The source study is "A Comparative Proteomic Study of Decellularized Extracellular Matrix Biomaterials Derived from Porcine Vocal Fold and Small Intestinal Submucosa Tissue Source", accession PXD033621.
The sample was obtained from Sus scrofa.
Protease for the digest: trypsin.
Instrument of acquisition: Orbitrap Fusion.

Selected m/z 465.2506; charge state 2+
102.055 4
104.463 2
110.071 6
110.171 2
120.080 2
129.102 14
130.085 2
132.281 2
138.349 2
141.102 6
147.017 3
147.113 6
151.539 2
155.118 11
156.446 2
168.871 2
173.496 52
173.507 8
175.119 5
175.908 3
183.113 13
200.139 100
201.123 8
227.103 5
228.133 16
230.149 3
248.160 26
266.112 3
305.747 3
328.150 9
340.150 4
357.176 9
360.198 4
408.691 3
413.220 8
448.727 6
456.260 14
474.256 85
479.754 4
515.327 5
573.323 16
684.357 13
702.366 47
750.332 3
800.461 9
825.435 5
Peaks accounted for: immonium E (102.055) | y1-H2O (129.102) | y1-NH3 (130.085) | y1 (147.113) | a2 (200.139) | internal PE (227.103) | b2 (228.133) | y2-H2O (230.149) | y2 (248.160) | internal PET (328.150) | b3-NH3 (340.150) | b3 (357.176) | y4 (474.256) | y5 (573.323) | y6-H2O (684.357) | y6 (702.366)
Sequence: NIEVPETK
Confidence: near certain, 99%
PTMs: none
Formula: C40H68N10O15
Precursor mass error: +0.1 ppm
Share of listed intensity explained: 64%
Bonds covered: 5 of 7
Stretches of unproven order: N1-I2, P5-E6